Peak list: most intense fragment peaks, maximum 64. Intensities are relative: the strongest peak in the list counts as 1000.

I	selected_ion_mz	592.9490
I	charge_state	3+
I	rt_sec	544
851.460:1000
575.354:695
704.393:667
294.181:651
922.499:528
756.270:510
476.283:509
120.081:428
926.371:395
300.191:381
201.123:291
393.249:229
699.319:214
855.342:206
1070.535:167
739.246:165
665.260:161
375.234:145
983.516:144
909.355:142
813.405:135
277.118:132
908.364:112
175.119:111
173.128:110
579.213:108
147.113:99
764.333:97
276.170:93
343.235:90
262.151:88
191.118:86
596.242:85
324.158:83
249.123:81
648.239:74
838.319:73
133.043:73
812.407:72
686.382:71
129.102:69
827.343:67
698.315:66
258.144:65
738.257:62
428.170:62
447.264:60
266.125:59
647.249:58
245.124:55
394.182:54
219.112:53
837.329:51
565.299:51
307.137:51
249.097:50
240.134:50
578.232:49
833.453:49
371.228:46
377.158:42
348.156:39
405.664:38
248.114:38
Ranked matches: {"QHQSDC[Carbamidomethyl]VAFEVTLSR": "99%"}
Modifications: carbamidomethylation on C6 | Precursor mass error: -0.5 ppm | Bond coverage: 12 of 14 | Order not shown by the fragments: Q1-H2, S4-D5
Assigned peaks: immonium F = 120.081 | immonium C(cam) = 133.043 | int(VT-CO) = 173.128 | y1 = 175.119 | int(AF-CO) = 191.118 | int(VT) = 201.123 | int(AF) = 219.112 | y2-NH3 = 245.124 | b2-H2O = 248.114 | b2-NH3 = 249.097 | int(FE-CO) = 249.123 | y2 = 262.151 | b2 = 266.125 | int(FE) = 277.118 | int(AFE) = 348.156 | y3 = 375.234 | b3-NH3 = 377.158 | b3 = 394.182 | b7++ = 428.170 | y4 = 476.283 | y5 = 575.354 | b5-H2O = 578.232 | b5-NH3 = 579.213 | b5 = 596.242 | y6-H2O = 686.382 | y6 = 704.393 | b6-H2O = 738.257 | b6-NH3 = 739.246 | b6 = 756.270 | a7 = 827.343 | y7-H2O = 833.453 | b7-H2O = 837.329 | b7-NH3 = 838.319 | y7 = 851.460 | b7 = 855.342 | b8-H2O = 908.364 | b8-NH3 = 909.355 | y8 = 922.499 | b8 = 926.371

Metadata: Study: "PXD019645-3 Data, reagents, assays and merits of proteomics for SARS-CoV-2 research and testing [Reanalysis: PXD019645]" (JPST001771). Conditions of this sample: material: cells. The proteins underwent trypsin digestion. The spectra were recorded on Orbitrap Fusion Lumos.